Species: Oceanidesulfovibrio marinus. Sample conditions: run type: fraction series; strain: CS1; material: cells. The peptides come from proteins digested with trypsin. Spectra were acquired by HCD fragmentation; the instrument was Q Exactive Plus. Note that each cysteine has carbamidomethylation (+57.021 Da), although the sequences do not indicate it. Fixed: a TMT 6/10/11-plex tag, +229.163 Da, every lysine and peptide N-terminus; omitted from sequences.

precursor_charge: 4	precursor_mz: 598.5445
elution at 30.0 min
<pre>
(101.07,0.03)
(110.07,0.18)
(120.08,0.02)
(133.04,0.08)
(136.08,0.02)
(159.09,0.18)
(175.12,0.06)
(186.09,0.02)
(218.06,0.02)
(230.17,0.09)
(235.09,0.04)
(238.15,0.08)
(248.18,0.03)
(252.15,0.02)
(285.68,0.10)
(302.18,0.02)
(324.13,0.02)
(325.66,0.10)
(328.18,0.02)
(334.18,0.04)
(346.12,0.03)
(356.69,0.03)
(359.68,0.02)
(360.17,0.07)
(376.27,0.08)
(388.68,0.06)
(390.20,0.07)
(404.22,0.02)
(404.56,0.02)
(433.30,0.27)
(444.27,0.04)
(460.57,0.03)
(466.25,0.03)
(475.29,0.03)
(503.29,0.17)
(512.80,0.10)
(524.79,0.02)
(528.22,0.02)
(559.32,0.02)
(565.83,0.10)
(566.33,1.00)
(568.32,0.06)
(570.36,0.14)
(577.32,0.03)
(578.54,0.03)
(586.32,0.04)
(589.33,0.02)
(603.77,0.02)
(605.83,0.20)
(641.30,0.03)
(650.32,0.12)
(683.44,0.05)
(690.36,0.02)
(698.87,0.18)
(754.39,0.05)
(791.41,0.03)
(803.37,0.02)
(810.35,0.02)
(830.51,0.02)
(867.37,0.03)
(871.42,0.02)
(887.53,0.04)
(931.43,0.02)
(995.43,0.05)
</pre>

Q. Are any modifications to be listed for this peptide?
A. Yes, it has oxidation on M3.

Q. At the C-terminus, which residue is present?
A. Lysine [K].

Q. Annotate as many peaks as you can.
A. 101.07 imm. Q | 110.07 imm. H | 120.08 imm. F | 133.04 imm. C(cam) | 159.09 imm. W | 186.09 int(GQ) | 218.06 int(CG) | 230.17 cleaved tag | 285.68 y3 2+ | 324.13 int(GEH) | 346.12 int(CGQ) | 376.27 y1 | 390.20 b1 | 404.22 y9 3+ | 404.56 y9 3+ isotope | 433.30 y2 | 444.27 y6 2+ | 466.25 y10 3+ | 475.29 a2 | 503.29 b2 | 512.80 y7 2+ | 570.36 y3 | 577.32 y8 2+ | 586.32 b3-CH4SO | 605.83 y9 2+ | 650.32 b3 | 683.44 y4 | 690.36 y10-NH3 2+ | 698.87 y10 2+ | 754.39 y11-NH3 2+ | 791.41 y12 2+ | 803.37 b5-CH4SO | 810.35 b4 | 830.51 y5 | 867.37 b5 | 871.42 y13 2+ | 887.53 y6 | 931.43 b6-CH4SO | 995.43 b6

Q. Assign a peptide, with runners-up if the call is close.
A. CIM[+15.9949]CGQWGEHGFLHGK
P(correct): 99%
Not ruled out: none found

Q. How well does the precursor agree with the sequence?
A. Error 0.0 ppm vs. calculated m/z 598.5445.

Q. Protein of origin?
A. Radical SAM protein (E8L03_05555, A0ABX6NEE4), residues 69 to 84 (not unique: other genes encoding it, 1).